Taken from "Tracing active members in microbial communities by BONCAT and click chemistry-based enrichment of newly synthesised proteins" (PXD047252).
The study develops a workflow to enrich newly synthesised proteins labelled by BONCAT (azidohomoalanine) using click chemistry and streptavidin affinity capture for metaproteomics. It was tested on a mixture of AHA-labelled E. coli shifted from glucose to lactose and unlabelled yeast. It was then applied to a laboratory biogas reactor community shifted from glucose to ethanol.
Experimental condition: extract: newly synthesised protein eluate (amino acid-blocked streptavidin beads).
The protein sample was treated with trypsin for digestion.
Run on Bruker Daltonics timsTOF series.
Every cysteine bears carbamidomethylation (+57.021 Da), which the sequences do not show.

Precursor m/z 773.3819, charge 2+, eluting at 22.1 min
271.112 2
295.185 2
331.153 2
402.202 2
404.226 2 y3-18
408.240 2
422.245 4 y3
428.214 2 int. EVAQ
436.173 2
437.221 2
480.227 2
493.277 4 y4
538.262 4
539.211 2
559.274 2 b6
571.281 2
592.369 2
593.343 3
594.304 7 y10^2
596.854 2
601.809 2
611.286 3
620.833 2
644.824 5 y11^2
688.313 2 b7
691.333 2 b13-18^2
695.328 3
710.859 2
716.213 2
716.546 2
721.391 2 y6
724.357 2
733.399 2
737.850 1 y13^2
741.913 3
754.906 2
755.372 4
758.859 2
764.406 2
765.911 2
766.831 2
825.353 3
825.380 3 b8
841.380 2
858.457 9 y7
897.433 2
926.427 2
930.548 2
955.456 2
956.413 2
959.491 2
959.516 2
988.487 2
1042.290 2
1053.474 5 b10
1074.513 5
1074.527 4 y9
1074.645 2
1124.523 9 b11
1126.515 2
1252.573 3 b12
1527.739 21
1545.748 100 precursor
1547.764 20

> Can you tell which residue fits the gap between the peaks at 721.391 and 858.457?
Gap of 137.066 observed, consistent with residue mass 137.059 for histidine (H).

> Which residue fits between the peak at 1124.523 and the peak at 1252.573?
Subtraction gives 128.050, which matches the residue mass of glutamine (Q) (128.059).

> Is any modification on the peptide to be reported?
None.

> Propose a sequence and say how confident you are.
{"AGETLSEHEVAQFK": 0.99}

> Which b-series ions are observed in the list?
b6, b7, b8, b10, b11 and b12.